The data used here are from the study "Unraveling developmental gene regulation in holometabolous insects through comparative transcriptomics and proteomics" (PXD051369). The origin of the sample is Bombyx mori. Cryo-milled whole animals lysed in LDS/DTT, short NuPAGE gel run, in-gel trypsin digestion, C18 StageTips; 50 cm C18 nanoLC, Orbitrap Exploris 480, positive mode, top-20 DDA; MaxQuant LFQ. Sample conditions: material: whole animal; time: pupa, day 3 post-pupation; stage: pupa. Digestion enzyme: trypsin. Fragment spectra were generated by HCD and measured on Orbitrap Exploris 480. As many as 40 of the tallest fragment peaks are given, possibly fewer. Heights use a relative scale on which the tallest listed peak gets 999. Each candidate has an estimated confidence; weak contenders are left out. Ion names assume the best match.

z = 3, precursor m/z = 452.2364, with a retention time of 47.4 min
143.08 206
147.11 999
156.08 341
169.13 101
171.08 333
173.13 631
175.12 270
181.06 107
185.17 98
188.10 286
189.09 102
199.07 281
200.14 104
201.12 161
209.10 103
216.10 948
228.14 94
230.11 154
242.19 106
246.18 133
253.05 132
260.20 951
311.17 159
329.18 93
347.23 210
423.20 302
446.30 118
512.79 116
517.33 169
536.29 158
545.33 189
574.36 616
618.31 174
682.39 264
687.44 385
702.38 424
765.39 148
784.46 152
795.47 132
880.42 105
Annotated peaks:
147.11: y1
260.20: y2
545.33: y5
682.39: y6
795.47: y7
512.79: y9++
216.10: b2
242.19: y2-H2O
199.07: b2-NH3
188.10: a2
423.20: internal HAVD
Candidate sequences:
1. NTDTQIHAVDLK, probability 99%
Modified residues: none
Monoisotopic mass: 1353.6888 Da
Intensity explained: 43%
Bonds covered: 7 of 11
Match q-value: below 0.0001
Order not fixed by the main ion series: N1-T2, T4-Q5, A8-D10
Further peaks fit a co-eluting peptide: TNLGAVTVK, 2+, precursor 451.77. Ions: y2 246.18, b3 329.18, y3 347.23, y4 446.30, y5 517.33, y6 574.36, y7 687.44